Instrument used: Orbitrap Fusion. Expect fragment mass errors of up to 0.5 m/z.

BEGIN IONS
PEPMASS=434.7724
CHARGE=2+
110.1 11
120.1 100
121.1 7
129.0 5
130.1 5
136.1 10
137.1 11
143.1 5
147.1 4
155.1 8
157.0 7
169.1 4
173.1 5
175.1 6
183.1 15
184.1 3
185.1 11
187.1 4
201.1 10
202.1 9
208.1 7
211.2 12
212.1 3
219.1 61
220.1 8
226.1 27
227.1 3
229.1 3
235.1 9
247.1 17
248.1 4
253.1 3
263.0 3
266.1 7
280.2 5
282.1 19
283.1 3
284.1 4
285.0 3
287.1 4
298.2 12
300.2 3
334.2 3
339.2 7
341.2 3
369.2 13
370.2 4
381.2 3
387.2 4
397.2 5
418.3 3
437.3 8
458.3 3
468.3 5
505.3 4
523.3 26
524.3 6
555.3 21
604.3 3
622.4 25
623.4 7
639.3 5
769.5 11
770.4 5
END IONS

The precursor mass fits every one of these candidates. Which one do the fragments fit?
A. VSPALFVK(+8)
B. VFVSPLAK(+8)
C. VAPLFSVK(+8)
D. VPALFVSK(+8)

Answer: B
Matched fragment ions of the b and y series: 6 for A, 8 for B, 4 for C and 4 for D.

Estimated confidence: 99%
Assignments:
ion	m/z
y1	155.1
y2	226.1
y3	339.2
y5	523.3
y6	622.4
y7	769.5
b2	247.1
y1-H2O	137.1
y2-H2O	208.1
y4-H2O	418.3
y5-H2O	505.3
y6-H2O	604.3
b2-H2O	229.1
a2	219.1
imm F	120.1
y5 isotope	524.3
y6 isotope	623.4
y7 isotope	770.4